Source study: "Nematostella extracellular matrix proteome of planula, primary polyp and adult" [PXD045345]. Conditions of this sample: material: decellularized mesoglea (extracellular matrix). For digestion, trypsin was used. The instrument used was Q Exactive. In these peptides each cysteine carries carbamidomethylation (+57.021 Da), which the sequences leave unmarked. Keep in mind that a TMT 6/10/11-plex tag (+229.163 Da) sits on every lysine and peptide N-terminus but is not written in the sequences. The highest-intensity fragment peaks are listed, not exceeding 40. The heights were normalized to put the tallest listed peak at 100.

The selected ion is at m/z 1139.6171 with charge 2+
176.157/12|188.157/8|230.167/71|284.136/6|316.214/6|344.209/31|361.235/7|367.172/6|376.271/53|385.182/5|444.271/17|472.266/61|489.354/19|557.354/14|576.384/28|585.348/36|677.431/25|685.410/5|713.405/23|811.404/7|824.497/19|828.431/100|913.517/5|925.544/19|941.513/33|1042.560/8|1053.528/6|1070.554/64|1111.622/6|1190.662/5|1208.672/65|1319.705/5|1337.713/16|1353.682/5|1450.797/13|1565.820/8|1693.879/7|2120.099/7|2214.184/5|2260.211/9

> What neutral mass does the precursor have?
(m/z − 1.00728) × 2 = 2277.220 Da.

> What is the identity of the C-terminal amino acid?
Lysine (K).

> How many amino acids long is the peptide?
Peptide length = 15 residues.

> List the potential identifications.
NQIQDIEPWTFTSLK
Conf.: 0.99
Next best: -

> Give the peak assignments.
828.43 -> b5, 230.17 -> whole tag, 1208.67 -> y8, 1070.55 -> b7, 472.27 -> b2, 376.27 -> y1, 585.35 -> b3, 941.51 -> b6, 344.21 -> b1, 576.38 -> y3, 677.43 -> y4, 713.41 -> b4, 824.50 -> y5, 925.54 -> y6, 489.35 -> y2, 444.27 -> a2, 1337.71 -> y9, 557.35 -> a3, 1450.80 -> y10, 1565.82 -> y11, 1042.56 -> a7, 811.40 -> b5-NH3, 1693.88 -> y12, 1053.53 -> b7-NH3, 284.14 -> int(PW), 316.21 -> a1, 1111.62 -> y7, 367.17 -> int(PWT-H2O), 385.18 -> int(PWT), 913.52 -> a6, 1319.71 -> y9-H2O, 1190.66 -> y8-H2O, 685.41 -> a4, 1353.68 -> b9

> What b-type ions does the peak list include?
b1, b2, b3, b4, b5, b6, b7 and b9.

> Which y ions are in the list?
y1, y2, y3, y4, y5, y6, y7, y8, y9, y10, y11 and y12.

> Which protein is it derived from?
Ig-like domain-containing protein (NEMVEDRAFT_v1g247910, A7SXA1), residues 201 to 215.